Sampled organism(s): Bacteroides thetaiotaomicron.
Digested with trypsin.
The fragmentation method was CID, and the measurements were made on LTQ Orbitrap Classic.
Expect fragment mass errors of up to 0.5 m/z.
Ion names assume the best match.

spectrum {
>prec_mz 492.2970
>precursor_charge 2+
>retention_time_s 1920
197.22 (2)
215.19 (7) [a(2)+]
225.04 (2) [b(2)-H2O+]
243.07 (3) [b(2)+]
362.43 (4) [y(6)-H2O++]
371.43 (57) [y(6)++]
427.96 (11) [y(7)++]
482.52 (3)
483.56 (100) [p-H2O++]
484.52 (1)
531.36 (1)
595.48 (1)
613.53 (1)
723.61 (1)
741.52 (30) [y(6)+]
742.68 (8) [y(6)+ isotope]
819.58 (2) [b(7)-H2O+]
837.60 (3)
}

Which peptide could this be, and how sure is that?
EIPIRVEK, 98%

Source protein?
Transcriptional regulator (asnC_2, A0A0P0F8W2), residues 147 to 154; the same sequence is also encoded elsewhere (other genes: 1).

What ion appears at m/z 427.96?
The peak at m/z 427.96 is y(7)++: the last 7 residues (IPIRVEK), charge 2+.

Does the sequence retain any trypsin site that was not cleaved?
The number of missed sites is 1: after R5.

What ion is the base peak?
Peak m/z 483.56 -> p-H2O++: the whole peptide after loss of water.